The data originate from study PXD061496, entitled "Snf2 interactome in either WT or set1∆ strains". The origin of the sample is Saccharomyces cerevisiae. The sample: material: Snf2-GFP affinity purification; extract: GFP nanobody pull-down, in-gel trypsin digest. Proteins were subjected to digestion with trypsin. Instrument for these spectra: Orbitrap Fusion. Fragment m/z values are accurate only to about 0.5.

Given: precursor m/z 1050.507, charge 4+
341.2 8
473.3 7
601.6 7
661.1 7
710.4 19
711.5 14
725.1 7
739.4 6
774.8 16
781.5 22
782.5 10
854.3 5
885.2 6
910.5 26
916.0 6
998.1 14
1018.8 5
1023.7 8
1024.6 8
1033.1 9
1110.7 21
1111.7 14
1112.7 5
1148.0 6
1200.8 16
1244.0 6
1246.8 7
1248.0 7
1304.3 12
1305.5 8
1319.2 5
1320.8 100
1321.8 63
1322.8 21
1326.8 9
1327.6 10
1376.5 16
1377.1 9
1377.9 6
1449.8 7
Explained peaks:
- y5, 710.4
- y6, 781.5
- y7, 910.5
- y8, 1023.7
- y11, 1320.8
- y12++, 725.1
- y13++, 774.8
- y22++, 1246.8
- y23++, 1304.3
- b4, 473.3
- b24++, 1326.8
- b25++, 1376.5
- b3-H2O, 341.2
- y9 or y19++, 1110.7
- y6 isotope, 782.5
- y11 isotope, 1321.8
Peptide: NPFNKPNIETGENHN(+0.98)GQSISNENDVKPISIEAPQFYR
Confidence in the match: 65%